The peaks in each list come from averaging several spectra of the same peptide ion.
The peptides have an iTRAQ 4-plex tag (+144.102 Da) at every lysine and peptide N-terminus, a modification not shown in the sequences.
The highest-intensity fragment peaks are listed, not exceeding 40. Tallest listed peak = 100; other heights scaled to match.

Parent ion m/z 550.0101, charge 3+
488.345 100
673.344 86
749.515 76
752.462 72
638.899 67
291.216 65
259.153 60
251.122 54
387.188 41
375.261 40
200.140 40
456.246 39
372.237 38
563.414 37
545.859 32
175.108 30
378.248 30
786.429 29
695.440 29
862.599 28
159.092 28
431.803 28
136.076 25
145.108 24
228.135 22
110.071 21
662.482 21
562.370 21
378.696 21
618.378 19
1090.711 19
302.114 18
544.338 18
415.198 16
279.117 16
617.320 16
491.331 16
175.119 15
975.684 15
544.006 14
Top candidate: NIWDLLSVKK [0.99]
Mods: only the fixed ones
Share of listed intensity explained: 64%
Stretches of unproven order: none
Matched peaks:
488.345 100 "y6 2+"
673.344 86 "b4"
749.515 76 "y4"
752.462 72 "unassigned"
638.899 67 "y8 2+"
291.216 65 "y1"
259.153 60 "b1"
251.122 54 "unassigned"
387.188 41 "unassigned"
375.261 40 "y4 2+"
200.140 40 "unassigned"
456.246 39 "unassigned"
372.237 38 "b2"
563.414 37 "y2"
545.859 32 "y7 2+"
175.108 30 "unassigned"
378.248 30 "unassigned"
786.429 29 "b5"
695.440 29 "y9 2+"
862.599 28 "y5"
159.092 28 "immonium W"
431.803 28 "y5 2+"
136.076 25 "unassigned"
145.108 24 "tag ion"
228.135 22 "unassigned"
110.071 21 "unassigned"
662.482 21 "y3"
562.370 21 "unassigned"
378.696 21 "unassigned"
618.378 19 "unassigned"
1090.711 19 "y7"
302.114 18 "WD internal"
544.338 18 "prec-NH3 3+"
415.198 16 "IWD internal"
279.117 16 "unassigned"
617.320 16 "unassigned"
491.331 16 "unassigned"
175.119 15 "unassigned"
975.684 15 "y6"
544.006 14 "prec-H2O 3+"

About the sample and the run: The sample was taken from Plasmodium falciparum. Peptides were fragmented with HCD.